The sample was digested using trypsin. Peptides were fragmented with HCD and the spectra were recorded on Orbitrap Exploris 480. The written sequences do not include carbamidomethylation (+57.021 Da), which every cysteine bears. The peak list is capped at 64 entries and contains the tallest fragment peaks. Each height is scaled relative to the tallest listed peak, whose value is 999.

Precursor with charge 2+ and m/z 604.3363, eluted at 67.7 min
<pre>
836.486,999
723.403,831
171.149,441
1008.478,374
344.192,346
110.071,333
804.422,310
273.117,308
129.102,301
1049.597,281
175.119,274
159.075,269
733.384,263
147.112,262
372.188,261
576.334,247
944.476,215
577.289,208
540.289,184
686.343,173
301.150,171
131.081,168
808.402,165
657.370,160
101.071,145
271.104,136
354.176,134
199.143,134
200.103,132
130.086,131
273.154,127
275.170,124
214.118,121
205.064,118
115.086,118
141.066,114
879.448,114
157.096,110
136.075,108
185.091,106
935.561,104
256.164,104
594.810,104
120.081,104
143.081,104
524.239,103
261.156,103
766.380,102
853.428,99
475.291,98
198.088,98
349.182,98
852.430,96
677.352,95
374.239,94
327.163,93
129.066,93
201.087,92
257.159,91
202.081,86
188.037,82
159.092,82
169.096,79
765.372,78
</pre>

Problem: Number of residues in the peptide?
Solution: 12 residues in total.

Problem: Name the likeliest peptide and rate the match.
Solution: ASGGVIFTTVQK
Posterior probability: 0.99

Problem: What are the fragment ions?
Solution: y1 = 147.112; y2 = 275.170; y3 = 374.239; y4 = 475.291; y5 = 576.334; y6 = 723.403; y7 = 836.486; y8 = 935.561; y10 = 1049.597; b2 = 159.075; b4 = 273.117; b5 = 372.188; b8 = 733.384; y1-H2O = 129.102; y1-NH3 = 130.086; y2-H2O = 257.159; b2-H2O = 141.066; b3-H2O = 198.088; b5-H2O = 354.176; a2 = 131.081; a5 = 344.192; internal GV = 157.096; internal SGG = 202.081; internal GGV = 214.118; internal SGGV = 301.150; imm(Q) = 101.071; imm(F) = 120.081

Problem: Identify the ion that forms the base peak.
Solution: The ion y7 accounts for m/z 836.486: the last 7 residues (IFTTVQK), charge 1+.

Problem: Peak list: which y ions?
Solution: y1, y2, y3, y4, y5, y6, y7, y8 and y10.

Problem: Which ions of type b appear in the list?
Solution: b2, b4, b5 and b8.

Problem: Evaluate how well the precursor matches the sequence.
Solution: Calculation gives m/z 604.3377, hence an error of -2.3 ppm.